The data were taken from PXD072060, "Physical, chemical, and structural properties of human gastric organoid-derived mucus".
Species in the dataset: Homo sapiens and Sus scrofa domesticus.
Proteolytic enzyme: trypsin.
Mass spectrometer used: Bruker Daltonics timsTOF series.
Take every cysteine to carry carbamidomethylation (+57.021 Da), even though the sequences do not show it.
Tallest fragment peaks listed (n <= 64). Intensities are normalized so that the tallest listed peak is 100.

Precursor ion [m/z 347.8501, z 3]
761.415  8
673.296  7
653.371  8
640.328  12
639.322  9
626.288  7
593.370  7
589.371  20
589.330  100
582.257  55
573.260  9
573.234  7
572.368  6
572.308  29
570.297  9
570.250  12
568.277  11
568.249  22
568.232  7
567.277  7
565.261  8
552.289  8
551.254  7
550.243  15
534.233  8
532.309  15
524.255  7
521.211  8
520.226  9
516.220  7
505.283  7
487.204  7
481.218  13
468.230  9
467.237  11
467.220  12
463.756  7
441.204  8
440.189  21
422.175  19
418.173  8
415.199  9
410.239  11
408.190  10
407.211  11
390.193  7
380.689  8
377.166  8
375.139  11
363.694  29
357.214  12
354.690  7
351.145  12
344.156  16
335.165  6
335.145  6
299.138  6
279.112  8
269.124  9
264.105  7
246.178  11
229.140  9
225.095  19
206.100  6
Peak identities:
* 246.178 = y2
* 299.138 = b6++
* 344.156 = int. GSAQ
* 354.690 = y7-H2O++
* 357.214 = y3-NH3
* 363.694 = y7++
* 407.211 = y8++
* 463.756 = y9++
* 532.309 = y5
* 572.308 = y6-NH3
* 589.330 = y6
Shortlist:
#1 DLSHGSAQVK - firm
Theoretical neutral mass: 1040.5251 Da | Matched intensity: 30% | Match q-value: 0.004 | Observed mass: 1040.528 Da | Termini: one end was not made by the enzyme